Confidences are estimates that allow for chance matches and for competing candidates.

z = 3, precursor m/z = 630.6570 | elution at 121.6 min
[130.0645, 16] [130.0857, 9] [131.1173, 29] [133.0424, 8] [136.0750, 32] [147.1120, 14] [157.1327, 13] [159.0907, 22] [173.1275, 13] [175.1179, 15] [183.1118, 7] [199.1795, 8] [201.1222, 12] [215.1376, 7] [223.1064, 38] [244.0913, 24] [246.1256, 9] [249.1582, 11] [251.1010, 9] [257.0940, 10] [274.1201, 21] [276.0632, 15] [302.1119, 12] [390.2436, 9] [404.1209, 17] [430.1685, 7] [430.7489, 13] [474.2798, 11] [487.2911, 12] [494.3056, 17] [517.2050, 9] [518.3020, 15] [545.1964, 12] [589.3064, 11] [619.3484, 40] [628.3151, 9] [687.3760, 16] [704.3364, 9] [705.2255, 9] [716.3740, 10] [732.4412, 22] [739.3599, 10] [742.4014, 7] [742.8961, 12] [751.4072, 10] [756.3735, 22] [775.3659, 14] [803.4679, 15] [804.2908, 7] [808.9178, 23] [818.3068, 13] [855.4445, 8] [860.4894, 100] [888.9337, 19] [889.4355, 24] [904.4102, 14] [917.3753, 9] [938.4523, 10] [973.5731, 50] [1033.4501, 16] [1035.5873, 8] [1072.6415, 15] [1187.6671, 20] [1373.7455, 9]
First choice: IC[+57.0215]DQWDVLGALTQSRK
Certainty: confident
Modifications: carbamidomethylation on C2 | Calculated mass: 1888.9465 Da | Share of listed intensity explained: 60% | Backbone bonds with an ion: 13 of 15 | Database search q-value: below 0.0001 | Organism: Sparus aurata
Peak labels:
y8: 860.4894
y9: 973.5731
y5: 619.3484
y15++ M+1: 889.4355
internal DQ: 244.0913
y14++: 808.9178
imm. W: 159.0907
b2: 274.1201
y11: 1187.6671
y15++: 888.9337
internal C[+57.0215]DQ: 404.1209
y12++: 687.3760
y4: 518.3020
y10: 1072.6415
y7: 803.4679
internal C[+57.0215]D: 276.0632
y1: 147.1120
b6: 818.3068
y8++: 430.7489
internal DQWD: 545.1964
internal WD: 302.1119
y9++: 487.2911
y13-NH3++: 742.8961
y13++: 751.4072
a2: 246.1256
y1-NH3: 130.0857
b4: 517.2050
b7: 917.3753
y3: 390.2436
y12: 1373.7455
imm. C(cam): 133.0424
internal DQW: 430.1685
internal LT: 215.1376
y13-H2O++: 742.4014

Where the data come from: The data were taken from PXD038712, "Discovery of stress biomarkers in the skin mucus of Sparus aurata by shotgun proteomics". The sample derives from Sparus aurata. Recorded for this sample: material: skin mucus; treatment: hypoxia. Enzyme: trypsin. The data come from Q Exactive.